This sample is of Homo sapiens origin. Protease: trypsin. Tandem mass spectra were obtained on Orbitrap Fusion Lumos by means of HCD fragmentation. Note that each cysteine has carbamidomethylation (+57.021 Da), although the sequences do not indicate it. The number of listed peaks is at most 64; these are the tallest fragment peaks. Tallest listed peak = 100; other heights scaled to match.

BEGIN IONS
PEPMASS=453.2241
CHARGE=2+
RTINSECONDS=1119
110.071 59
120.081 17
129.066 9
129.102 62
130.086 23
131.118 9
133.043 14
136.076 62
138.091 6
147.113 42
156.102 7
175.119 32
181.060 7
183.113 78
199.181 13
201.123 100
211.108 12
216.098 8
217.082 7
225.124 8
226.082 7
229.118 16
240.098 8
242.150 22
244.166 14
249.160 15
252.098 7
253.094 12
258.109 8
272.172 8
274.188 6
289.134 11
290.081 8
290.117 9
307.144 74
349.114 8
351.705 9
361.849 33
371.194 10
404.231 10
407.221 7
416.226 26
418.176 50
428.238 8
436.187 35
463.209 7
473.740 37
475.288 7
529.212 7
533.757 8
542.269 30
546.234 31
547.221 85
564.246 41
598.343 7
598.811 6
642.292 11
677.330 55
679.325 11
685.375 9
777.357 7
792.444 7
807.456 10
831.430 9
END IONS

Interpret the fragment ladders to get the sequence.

From precursor m/z 453.2241 and charge 2+, the neutral mass comes to 904.434 Da.

y ladder (C-terminus first), start = water + proton (19.018):
y1 147.113: +128.095 = K
y2 307.144: +160.031 = C(+57.02)
y3 436.187: +129.043 = E
y4 564.246: +128.059 = Q
y5 677.330: +113.084 = L/I
Delta mass, final y ion to intact peptide (MH+): 228.11 = a gap that could be D + L/I, or E + V, or M + P

From these steps alone: {228.11}LQECK. Read L as L or I.

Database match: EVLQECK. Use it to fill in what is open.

228.11 Da is EV, whose residues add up to 228.111.
Its calculated mass is 904.432 Da, and the precursor gives 904.434.

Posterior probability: 0.99
Peak annotations: 129.102 is y1-H2O | 130.086 is y1-NH3 | 133.043 is imm C(cam) | 147.113 is y1 | 201.123 is a2 | 211.108 is b2-H2O | 229.118 is b2 | 240.098 is QE-H2O internal | 242.150 is LQ internal | 258.109 is QE internal | 289.134 is y2-H2O | 290.081 is EC internal | 290.117 is y2-NH3 | 307.144 is y2 | 371.194 is LQE internal | 418.176 is y3-H2O | 436.187 is y3 | 546.234 is y4-H2O | 547.221 is y4-NH3 | 564.246 is y4 | 677.330 is y5